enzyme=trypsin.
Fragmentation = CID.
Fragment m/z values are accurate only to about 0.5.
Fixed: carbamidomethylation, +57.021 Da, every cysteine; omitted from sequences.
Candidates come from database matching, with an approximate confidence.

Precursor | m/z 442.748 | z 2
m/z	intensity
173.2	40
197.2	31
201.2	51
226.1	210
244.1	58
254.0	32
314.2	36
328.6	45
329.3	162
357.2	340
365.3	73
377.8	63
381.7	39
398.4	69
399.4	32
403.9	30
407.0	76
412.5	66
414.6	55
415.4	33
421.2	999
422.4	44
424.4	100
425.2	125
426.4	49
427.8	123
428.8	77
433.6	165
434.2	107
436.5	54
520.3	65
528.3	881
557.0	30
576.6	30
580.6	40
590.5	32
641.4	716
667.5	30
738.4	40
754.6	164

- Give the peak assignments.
  y4 (528.3), y5 (641.4), b3 (357.2), b2-H2O (226.1), prec-H2O++ (433.6), y6 (754.6), a3 (329.3), y3 (365.3), b4 (520.3), y6++ (377.8), b2 (244.1), y2-NH3 (201.2), b6 (738.4), b5 (667.5)

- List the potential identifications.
  (carb)-SLIYFAK 85%

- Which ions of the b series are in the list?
  b2, b3, b4, b5 and b6.